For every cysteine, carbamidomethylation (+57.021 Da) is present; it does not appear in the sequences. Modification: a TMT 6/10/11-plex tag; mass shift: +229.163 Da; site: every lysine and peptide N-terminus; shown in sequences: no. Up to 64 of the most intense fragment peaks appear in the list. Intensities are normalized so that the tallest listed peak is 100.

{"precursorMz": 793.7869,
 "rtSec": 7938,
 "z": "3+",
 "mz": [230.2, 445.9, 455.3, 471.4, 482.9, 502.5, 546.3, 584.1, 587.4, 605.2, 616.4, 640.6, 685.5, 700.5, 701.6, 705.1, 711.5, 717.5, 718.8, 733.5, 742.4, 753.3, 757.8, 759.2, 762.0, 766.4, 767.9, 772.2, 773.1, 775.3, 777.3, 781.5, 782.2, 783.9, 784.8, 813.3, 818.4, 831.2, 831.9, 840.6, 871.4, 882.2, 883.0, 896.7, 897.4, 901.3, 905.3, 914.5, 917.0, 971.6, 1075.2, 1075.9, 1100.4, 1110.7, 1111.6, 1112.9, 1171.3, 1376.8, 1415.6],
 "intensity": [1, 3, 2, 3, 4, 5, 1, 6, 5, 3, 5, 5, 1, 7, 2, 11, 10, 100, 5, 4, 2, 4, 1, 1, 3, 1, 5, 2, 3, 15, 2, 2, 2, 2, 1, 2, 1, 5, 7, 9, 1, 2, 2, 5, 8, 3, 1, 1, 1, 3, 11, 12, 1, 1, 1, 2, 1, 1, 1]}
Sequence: ALSDHHIYLEGTLLKPN [confident, 99%]
Error: +1.0 ppm; Intensity explained: 66%; Measured neutral mass: 2378.339 Da; Specificity: one end was not made by the enzyme; Order not fixed by the main ion series: A1-D4, T12-L13, P16-N17
Ion assignments: 717.5: b15 3+, 775.3: b12-H2O 2+ or b12-NH3 2+, 1075.9: b15 2+, 705.1: b10 2+, 711.5: b15-H2O 3+, 840.6: b13 2+, 700.5: y4, 584.1: b8 2+, 616.4: b4, 502.5: b7 2+, 640.6: b9 2+, 587.4: y3, 733.5: b11 2+, 753.3: b5, 445.9: b6 2+, 971.6: y7, 701.6: y4 13C, 1376.8: y10

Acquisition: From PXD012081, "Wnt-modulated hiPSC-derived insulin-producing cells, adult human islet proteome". The biological source of the sample is Homo sapiens. Recorded for this sample: run type: fraction series; material: hiPSC-derived pancreatic endocrine cells and adult pancreatic islets (mixed in TMT pool); extract: basic pH reversed-phase peptide fraction. enzyme=trypsin. Which instrument and fragmentation? Orbitrap Fusion and CID. Fragment m/z values are accurate only to about 0.5.